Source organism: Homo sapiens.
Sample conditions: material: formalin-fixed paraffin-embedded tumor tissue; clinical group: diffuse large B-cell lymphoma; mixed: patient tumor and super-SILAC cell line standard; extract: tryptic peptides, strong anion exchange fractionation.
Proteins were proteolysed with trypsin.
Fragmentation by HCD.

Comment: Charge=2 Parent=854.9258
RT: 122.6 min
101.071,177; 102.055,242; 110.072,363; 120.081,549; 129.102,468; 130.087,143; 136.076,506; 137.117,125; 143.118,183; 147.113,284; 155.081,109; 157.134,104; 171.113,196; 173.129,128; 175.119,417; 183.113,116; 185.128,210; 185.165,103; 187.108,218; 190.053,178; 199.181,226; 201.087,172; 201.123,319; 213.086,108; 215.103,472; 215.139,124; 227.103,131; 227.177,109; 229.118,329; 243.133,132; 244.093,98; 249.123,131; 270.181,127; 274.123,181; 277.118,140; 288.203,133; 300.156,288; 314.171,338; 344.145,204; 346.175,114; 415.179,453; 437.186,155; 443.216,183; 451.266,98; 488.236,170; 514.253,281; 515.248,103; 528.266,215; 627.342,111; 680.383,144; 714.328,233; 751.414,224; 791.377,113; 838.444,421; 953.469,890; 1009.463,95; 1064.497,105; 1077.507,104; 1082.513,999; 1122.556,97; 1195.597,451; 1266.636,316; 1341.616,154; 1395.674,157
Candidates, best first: {"VDVEALEN(deam)SAGATYIR": "almost certain"}
Calculated monoisotopic mass: 1707.8315 Da
Cleavages seen: 12 of 15
Protein: Signal recognition particle subunit SRP72 (SRP72, O76094)
Protein positions: 516-531
Species: Homo sapiens
Neutral mass: 1707.837 Da
Peak labels:
101.071,177 n/a; 102.055,242 immonium E; 110.072,363 n/a; 120.081,549 n/a; 129.102,468 n/a; 130.087,143 n/a; 136.076,506 immonium Y; 137.117,125 n/a; 143.118,183 n/a; 147.113,284 n/a; 155.081,109 n/a; 157.134,104 int AL-CO; 171.113,196 n/a; 173.129,128 n/a; 175.119,417 y1+; 183.113,116 n/a; 185.128,210 int AL; 185.165,103 n/a; 187.108,218 a2+; 190.053,178 n/a; 199.181,226 n/a; 201.087,172 int EA; 201.123,319 int VE-CO; 213.086,108 n/a; 215.103,472 b2+; 215.139,124 int LE-CO; 227.103,131 n/a; 227.177,109 n/a; 229.118,329 int VE; 243.133,132 int LE; 244.093,98 n/a; 249.123,131 n/a; 270.181,127 n/a; 274.123,181 n/a; 277.118,140 n/a; 288.203,133 y2+; 300.156,288 int VEA; 314.171,338 b3+; 344.145,204 int DVE; 346.175,114 n/a; 415.179,453 n/a; 437.186,155 n/a; 443.216,183 b4+; 451.266,98 y3+; 488.236,170 n/a; 514.253,281 b5+; 515.248,103 n/a; 528.266,215 n/a; 627.342,111 b6+; 680.383,144 y6+; 714.328,233 n/a; 751.414,224 y7+; 791.377,113 n/a; 838.444,421 y8+; 953.469,890 y9+; 1009.463,95 n/a; 1064.497,105 y10-H2O+; 1077.507,104 n/a; 1082.513,999 y10+; 1122.556,97 n/a; 1195.597,451 y11+; 1266.636,316 y12+; 1341.616,154 n/a; 1395.674,157 y13+